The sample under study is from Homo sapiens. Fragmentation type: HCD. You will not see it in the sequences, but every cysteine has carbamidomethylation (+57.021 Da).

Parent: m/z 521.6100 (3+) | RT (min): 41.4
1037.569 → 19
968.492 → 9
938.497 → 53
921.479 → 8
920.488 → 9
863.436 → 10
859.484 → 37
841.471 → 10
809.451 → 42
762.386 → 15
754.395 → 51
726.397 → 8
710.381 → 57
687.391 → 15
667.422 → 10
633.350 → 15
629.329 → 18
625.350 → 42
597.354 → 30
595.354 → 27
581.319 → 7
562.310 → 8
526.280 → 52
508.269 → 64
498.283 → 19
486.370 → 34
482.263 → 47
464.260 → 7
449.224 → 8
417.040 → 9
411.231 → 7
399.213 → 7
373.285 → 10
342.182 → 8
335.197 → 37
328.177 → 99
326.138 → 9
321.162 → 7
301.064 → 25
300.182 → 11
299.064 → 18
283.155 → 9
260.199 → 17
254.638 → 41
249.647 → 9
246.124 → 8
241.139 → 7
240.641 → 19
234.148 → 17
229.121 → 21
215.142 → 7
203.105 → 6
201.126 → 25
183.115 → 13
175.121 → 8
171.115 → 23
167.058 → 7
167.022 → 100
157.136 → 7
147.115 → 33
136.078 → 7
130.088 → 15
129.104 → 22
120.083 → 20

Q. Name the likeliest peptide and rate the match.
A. RGNPTVEVDLFTSK, probability 0.90

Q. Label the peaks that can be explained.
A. 120.083 [imm(F)] | 129.104 [y1-H2O] | 130.088 [y1-NH3] | 147.115 [y1] | 183.115 [internal TV-H2O] | 201.126 [internal TV] | 229.121 [internal VE] | 234.148 [y2] | 254.638 [b5-H2O++] | 300.182 [a3] | 328.177 [b3] | 335.197 [y3] | 464.260 [y4-H2O] | 482.263 [y4] | 498.283 [a5] | 508.269 [b5-H2O] | 526.280 [b5] | 595.354 [y5] | 597.354 [a6] | 625.350 [b6] | 710.381 [y6] | 726.397 [a7] | 754.395 [b7] | 809.451 [y7] | 920.488 [y8-H2O] | 938.497 [y8] | 968.492 [b9] | 1037.569 [y9]

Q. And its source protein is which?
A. Alpha-enolase (ENO1, P06733), residues 15 to 28.

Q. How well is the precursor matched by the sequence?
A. Theoretical m/z = 521.6106, thus error = -1.2 ppm.